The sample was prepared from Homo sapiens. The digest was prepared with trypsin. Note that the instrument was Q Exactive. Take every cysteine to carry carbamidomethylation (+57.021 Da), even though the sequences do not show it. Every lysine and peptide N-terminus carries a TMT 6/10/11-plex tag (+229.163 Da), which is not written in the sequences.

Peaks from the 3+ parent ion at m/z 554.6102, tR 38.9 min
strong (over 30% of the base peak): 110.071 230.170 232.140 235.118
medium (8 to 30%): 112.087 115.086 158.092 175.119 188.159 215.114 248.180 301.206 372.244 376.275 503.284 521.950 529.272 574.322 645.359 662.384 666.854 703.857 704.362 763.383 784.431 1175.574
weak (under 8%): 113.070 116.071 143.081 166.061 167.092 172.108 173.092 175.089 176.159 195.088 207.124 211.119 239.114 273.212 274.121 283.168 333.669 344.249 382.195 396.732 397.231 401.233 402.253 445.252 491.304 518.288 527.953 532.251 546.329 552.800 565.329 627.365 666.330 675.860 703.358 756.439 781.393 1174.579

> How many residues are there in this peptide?
Number of residues: 13.

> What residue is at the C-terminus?
R (arginine).

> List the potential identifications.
{"AAMAARPHS[+79.9663]IDGR": "99%"}

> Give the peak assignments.
110.071 = imm. H, 112.087 = imm. R-NH3, 115.086 = internal-AA-CO, 143.081 = internal-AA, 158.092 = y1-NH3, 175.119 = y1, 207.124 = internal-PH-CO, 215.114 = y2-NH3, 230.170 = cleaved tag, 232.140 = y2, 235.118 = internal-PH, 273.212 = a1, 274.121 = internal-AMA, 301.206 = b1, 333.669 = y6-H3PO4 2+, 344.249 = a2, 372.244 = b2, 382.195 = y7-H3PO4 2+, 401.233 = b6 2+, 503.284 = b3, 518.288 = b8 2+, 521.950 = precursor-H3PO4 3+, 529.272 = y5-H3PO4, 546.329 = a4, 552.800 = b9-H3PO4 2+, 574.322 = b4, 645.359 = b5, 666.330 = y6-H3PO4, 666.854 = b11-H3PO4 2+, 763.383 = y7-H3PO4, 784.431 = b6-NH3